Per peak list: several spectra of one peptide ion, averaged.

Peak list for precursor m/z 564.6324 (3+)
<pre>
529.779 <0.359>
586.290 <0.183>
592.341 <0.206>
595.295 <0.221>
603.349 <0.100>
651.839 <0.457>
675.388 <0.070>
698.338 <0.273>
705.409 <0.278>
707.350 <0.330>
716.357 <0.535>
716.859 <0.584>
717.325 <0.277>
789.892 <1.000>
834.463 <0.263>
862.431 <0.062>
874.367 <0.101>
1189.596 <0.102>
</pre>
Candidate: IFEIMSHELFLQGK (secure, 99%)
Modifications: none
Calculated mass: 1690.8753 Da
Matched intensity: 84%
Bonds covered: 8 of 13
Residues whose order the peaks leave open: S6-H7, F10-K14
Labelled peaks:
<pre>
529.779 <0.359> y(9)^2
586.290 <0.183> y(10)-H2O^2
592.341 <0.206> y(5)
595.295 <0.221> y(10)^2
603.349 <0.100> ?
651.839 <0.457> y(11)^2
675.388 <0.070> ?
698.338 <0.273> ?
705.409 <0.278> y(6)
707.350 <0.330> y(12)-H2O^2
716.357 <0.535> y(12)^2
716.859 <0.584> y(12)^2 isotope
717.325 <0.277> ?
789.892 <1.000> y(13)^2
834.463 <0.263> y(7)
862.431 <0.062> ?
874.367 <0.101> ?
1189.596 <0.102> y(10)
</pre>

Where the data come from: Sample origin: Zea mays. Fragmentation | CID.